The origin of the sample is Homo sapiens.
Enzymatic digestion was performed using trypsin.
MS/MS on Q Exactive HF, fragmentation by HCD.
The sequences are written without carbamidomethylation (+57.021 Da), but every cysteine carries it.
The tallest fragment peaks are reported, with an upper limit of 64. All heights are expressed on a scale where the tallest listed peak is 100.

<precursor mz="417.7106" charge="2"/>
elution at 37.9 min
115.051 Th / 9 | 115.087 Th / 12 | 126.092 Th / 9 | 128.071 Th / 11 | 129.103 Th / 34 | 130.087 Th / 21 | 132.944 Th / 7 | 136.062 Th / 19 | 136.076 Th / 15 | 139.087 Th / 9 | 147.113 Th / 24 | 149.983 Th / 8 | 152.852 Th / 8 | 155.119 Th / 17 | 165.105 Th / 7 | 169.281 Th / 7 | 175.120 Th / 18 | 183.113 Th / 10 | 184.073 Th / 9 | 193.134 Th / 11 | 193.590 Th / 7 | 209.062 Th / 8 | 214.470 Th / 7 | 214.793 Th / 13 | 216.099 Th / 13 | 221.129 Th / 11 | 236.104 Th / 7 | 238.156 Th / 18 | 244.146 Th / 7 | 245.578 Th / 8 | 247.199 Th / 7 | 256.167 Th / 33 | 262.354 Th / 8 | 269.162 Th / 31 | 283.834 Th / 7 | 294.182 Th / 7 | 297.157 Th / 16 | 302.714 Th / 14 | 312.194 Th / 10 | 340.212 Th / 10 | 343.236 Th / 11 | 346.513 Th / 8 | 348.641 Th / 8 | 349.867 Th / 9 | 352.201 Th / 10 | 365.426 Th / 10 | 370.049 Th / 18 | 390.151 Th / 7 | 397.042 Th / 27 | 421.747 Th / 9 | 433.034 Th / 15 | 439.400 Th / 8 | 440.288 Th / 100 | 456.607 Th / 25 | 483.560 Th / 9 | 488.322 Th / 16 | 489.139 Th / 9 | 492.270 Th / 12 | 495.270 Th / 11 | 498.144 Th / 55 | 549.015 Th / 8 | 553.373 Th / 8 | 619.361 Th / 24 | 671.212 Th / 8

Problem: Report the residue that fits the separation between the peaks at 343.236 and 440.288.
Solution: Difference 97.052, in line with proline (P) (residue mass 97.053).

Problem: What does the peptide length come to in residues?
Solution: A total of 8 residues.

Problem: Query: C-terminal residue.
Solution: That is lysine (K).

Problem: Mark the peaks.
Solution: 147.113 y1 +K, 343.236 y3 +PV, 440.288 y4 +P, 553.373 y5 +L, 115.051 b2 +GG, 129.103 y1-H2O, 130.087 y1-NH3, 340.212 y7-H3PO4 2+, 184.073 b3-H3PO4, 297.157 b4-H3PO4, 294.182 internal-PPV

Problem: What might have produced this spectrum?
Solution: GGS(+79.97)LPPVK
Est. probability: 0.99

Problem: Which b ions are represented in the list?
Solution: b2.

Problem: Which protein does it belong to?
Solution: Metastasis-associated protein MTA1 (MTA1, Q13330), residues 637 to 644.

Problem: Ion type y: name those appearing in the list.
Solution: y1, y3, y4 and y5.

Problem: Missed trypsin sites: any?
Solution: Missed sites: 0.